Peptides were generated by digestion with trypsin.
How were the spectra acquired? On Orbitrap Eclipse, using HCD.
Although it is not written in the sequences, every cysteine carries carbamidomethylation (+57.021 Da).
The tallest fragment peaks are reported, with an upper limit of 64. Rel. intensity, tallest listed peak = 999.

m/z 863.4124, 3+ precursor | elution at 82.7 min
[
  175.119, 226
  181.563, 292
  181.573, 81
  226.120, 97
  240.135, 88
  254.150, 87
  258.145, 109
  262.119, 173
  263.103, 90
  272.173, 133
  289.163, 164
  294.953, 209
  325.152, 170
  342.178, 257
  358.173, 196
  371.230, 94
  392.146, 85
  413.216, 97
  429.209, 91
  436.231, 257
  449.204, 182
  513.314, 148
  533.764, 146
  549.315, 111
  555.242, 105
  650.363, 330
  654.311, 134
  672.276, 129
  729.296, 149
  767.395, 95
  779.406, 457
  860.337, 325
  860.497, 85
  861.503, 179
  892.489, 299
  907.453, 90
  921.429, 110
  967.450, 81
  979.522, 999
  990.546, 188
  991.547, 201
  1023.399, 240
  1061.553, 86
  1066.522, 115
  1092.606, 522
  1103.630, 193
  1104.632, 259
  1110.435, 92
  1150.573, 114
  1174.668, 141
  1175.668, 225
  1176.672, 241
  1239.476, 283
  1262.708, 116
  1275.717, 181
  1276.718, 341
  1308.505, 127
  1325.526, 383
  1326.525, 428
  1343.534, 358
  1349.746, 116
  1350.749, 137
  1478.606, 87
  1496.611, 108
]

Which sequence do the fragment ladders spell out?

The precursor at m/z 863.4124, charge 3+, has a neutral mass of 2587.215 Da.

For the y series, read from the C-terminus and start from water plus a proton (19.018):
y1 175.119: +156.101 = R
y2 289.163: +114.044 = N
y3 436.231: +147.068 = F
y4 549.315: +113.084 = L/I
y5 650.363: +101.048 = T
y6 779.406: +129.043 = E
y7 892.489: +113.083 = L/I
y8 979.522: +87.033 = S
y9 1092.606: +113.084 = L/I
y? 1262.708: +170.102 = a gap (could be A + V, or G + L/I, in either order)
y? 1349.746: +87.038 = S
How far from the last y ion to MH+? 1238.48 = unidentified residues

b series, N-terminal end first, starting from the mass of a proton (1.007):
b? 672.276: +671.269 = unidentified residues
b? 729.296: +57.020 = G
b? 860.337: +131.041 = M
b? 1023.399: +163.062 = Y
b? 1110.435: +87.036 = S
b? 1239.476: +129.041 = E
b? 1496.611: +257.135 = a gap (could be A + W, or E + K, or R + T, in either order)

Sequence with mass gaps: (671.269 Da)GMYSES(170.102 Da)LSLETLFNR. Each L may be isoleucine.

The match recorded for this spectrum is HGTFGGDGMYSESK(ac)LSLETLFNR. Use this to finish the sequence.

The gap of 671.269 is HGTFGGD, calculated 671.266.
The gap of 170.102 is K(ac), calculated 170.106.
Calculated mass 2587.201 Da; observed 2587.215 Da.

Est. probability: 99%
Labelled peaks: y8 at 979.522; y9 at 1092.606; y6 at 779.406; y5 at 650.363; b9 at 860.337; y7 at 892.489; b12 at 1239.476; y3 at 436.231; b10 at 1023.399; y1 at 175.119; int(FN) at 262.119; y2 at 289.163; b8 at 729.296; y11 M+1 at 1350.749; b7 at 672.276; b13-H2O at 1308.505; y10 at 1262.708; y11 at 1349.746; y4 at 549.315; int(SK(ac)) at 258.145; b14 at 1496.611; int(SK(ac)L) at 371.230; b11 at 1110.435; int(SK(ac)-H2O) at 240.135; b14-H2O at 1478.606